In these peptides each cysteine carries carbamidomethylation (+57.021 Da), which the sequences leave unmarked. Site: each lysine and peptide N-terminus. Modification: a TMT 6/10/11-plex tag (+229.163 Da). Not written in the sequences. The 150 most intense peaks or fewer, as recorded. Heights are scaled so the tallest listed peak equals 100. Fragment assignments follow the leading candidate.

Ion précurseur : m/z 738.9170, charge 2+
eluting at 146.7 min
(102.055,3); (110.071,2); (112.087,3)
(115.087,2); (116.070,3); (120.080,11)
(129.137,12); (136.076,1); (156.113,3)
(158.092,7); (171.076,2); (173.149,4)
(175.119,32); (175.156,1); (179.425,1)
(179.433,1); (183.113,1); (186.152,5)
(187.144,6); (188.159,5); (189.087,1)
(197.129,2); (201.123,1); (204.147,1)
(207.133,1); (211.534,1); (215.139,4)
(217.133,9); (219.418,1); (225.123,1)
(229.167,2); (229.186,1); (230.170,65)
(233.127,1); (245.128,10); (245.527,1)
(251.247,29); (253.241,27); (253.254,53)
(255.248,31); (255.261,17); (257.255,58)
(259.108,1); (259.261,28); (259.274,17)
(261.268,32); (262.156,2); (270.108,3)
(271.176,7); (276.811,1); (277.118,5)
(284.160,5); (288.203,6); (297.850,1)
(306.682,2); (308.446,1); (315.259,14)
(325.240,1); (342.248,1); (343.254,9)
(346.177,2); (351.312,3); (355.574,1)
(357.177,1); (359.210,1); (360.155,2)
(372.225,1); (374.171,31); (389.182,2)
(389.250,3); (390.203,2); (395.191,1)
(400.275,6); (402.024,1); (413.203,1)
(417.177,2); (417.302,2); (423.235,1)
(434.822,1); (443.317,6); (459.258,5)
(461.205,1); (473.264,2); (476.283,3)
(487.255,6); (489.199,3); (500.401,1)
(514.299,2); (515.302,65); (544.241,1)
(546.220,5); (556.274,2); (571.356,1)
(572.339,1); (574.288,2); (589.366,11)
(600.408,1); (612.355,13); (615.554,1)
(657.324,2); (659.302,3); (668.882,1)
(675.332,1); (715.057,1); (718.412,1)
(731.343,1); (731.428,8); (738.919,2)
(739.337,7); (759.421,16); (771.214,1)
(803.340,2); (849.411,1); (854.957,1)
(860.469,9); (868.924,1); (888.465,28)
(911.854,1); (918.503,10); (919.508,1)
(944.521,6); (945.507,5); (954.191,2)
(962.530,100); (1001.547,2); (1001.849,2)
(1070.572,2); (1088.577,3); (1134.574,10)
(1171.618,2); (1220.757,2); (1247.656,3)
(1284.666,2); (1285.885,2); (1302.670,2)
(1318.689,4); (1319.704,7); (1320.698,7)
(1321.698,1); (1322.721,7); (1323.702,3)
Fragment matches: 102.055 immonium E, 112.087 immonium R-NH3, 120.080 immonium F, 129.137 reporter, 158.092 y1-NH3, 175.119 y1, 230.170 intact tag, 270.108 internal GDP, 271.176 y2-NH3, 288.203 y2, 315.259 a1, 343.254 b1, 360.155 internal DPF, 372.225 y3-NH3, 374.171 internal PFE, 389.250 y3, 390.203 internal FEI, 400.275 b2, 417.177 internal GDPF, 459.258 y4-NH3, 476.283 y4, 487.255 internal PFEI, 489.199 internal DPFE, 515.302 b3, 571.356 y5-H2O, 572.339 y5-NH3, 574.288 internal PFEIS, 589.366 y5, 612.355 b4, 675.332 internal PFEIST, 718.412 y6, 731.428 a5, 738.919 prec²⁺, 759.421 b5, 860.469 a6, 888.465 b6, 944.521 y8-H2O, 945.507 y8-NH3, 962.530 y8, 1001.547 b7, 1070.572 b8-H2O, 1088.577 b8, 1134.574 y10, 1171.618 b9-H2O
Suggested sequence: IGDPFEISTLR
Reliability: confident
Not ruled out: none in contention
Elemental formula: C64[13C]4H110N15[15N]O20; Monoisotopic mass: 1475.8187 Da; Mass error: +0.5 ppm; Backbone bonds with an ion: 10 of 10; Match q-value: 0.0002; Precursor neutral mass: 1475.819 Da; Order not fixed by the main ion series: none

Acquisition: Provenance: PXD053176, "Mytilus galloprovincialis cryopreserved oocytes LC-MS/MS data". The biological source of the sample is Mytilus galloprovincialis. Sample conditions: material: oocytes; multiplexed conditions: seawater control, DMSO 1.5 M, ethylene glycol 1.5 M, each cryoprotectant with flash freezing or monitored slow freezing; fraction: 5. The proteins were cleaved with trypsin. The spectra were recorded on LTQ Orbitrap Elite.